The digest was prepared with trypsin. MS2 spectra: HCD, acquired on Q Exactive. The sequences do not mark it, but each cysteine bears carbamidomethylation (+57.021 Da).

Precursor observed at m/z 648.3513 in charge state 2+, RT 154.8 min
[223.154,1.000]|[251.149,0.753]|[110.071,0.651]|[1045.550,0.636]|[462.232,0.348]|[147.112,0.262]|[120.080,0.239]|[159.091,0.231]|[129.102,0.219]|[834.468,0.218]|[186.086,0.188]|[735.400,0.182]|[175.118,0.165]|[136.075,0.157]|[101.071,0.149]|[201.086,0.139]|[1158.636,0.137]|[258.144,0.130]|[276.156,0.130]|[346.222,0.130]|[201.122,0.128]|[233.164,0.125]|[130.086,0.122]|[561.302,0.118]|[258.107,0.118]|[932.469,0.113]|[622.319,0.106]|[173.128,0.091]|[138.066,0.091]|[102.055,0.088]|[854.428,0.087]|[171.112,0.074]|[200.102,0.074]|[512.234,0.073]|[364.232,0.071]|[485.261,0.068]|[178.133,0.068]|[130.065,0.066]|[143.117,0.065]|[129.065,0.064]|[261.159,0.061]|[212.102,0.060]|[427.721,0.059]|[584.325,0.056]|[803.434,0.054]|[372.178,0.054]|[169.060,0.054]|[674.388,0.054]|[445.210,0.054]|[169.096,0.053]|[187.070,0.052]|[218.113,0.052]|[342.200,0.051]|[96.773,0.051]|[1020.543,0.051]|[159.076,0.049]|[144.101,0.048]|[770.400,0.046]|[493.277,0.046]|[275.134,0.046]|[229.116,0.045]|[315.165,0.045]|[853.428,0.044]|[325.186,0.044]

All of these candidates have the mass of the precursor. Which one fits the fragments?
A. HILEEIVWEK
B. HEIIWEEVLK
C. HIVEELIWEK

A (HILEEIVWEK).

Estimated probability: 99%
Explained peaks:
147.11,y1
276.16,y2
462.23,y3
561.30,y4
674.39,y5
803.43,y6
932.47,y7
1045.55,y8
1158.64,y9
251.15,b2
364.23,b3
493.28,b4
622.32,b5
735.40,b6
834.47,b7
1020.54,b8
129.10,y1-H2O
130.09,y1-NH3
258.14,y2-H2O
445.21,y3-NH3
346.22,b3-H2O
223.15,a2
342.20,int. EIV
372.18,int. LEE
485.26,int. ILEE
102.06,E immonium
110.07,H immonium
159.09,W immonium